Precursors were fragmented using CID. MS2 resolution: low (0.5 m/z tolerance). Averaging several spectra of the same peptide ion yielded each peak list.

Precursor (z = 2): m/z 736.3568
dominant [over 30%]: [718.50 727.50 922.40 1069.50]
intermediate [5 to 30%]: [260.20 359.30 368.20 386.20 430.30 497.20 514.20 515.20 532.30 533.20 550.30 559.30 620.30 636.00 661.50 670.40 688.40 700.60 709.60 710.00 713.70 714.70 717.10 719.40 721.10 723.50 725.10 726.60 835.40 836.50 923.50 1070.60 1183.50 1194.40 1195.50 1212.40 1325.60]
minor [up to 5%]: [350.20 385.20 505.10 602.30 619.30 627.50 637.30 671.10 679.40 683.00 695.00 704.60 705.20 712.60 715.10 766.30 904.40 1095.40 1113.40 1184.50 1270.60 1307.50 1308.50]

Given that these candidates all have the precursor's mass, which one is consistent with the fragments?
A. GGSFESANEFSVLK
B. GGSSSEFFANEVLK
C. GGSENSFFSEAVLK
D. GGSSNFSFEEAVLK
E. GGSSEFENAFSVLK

Answer: D (GGSSNFSFEEAVLK).

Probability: 99%
Fragment matches:
y2 260.20
y3 359.30
y4 430.30
y5 559.30
y6 688.40
y7 835.40
y8 922.40
y9 1069.50
y10 1183.50
y11 1270.60
y12++ 679.40
b6 550.30
b7 637.30
b11 1113.40
b12 1212.40
b13 1325.60
y8-H2O 904.40
b5-H2O 385.20
b5-NH3 386.20
b6-H2O 532.30
b6-NH3 533.20
b7-H2O 619.30
b7-NH3 620.30
b8-H2O 766.30
b11-H2O 1095.40
b12-H2O 1194.40
b13-H2O 1307.50
y6-H2O or y12-H2O++ 670.40
precursor-H2O++ 727.50
y7 iso1 836.50
y8 iso1 923.50
y9 iso1 1070.60